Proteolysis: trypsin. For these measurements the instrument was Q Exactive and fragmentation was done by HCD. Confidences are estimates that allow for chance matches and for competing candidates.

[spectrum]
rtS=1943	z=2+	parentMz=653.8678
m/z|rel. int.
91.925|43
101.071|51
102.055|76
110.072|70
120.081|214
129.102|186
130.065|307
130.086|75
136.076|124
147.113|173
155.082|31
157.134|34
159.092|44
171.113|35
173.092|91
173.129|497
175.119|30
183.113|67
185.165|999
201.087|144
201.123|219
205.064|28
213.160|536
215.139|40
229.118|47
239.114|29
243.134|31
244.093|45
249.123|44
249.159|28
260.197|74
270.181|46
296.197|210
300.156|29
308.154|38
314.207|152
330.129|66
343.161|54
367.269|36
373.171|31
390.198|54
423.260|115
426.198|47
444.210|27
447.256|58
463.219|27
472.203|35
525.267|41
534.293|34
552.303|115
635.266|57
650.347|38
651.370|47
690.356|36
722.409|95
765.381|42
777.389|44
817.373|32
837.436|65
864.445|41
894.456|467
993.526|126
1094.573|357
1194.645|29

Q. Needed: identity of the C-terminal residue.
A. Lysine, written K.

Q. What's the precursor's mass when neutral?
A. M = (m/z − 1.00728) × 2 = 1305.721 Da.

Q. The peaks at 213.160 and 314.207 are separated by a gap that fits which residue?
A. Measured gap 101.047 versus residue mass 101.048: a match to threonine (T).

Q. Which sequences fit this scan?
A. IVTVGDAVEYIK 99%

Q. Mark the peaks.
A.
147.11,y1 +K
260.20,y2 +I
423.26,y3 +Y
552.30,y4 +E
651.37,y5 +V
722.41,y6 +A
837.44,y7 +D
894.46,y8 +G
993.53,y9 +V
1094.57,y10 +T
213.16,b2 +IV
314.21,b3 +T
129.10,y1-H2O
130.09,y1-NH3
534.29,y4-H2O
296.20,b3-H2O
185.17,a2
171.11,int AV
173.13,int VT-CO
183.11,int VT-H2O
201.12,int VT
229.12,int VE
244.09,int GDA
300.16,int AVE
343.16,int VGDA
373.17,int TVGD
463.22,int AVEY
102.06,immonium E
136.08,immonium Y

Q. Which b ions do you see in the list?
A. b2 and b3.

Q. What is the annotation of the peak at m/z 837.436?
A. The ion observed at m/z 837.436 is y7. It represents the last 7 residues (DAVEYIK), charge 1+.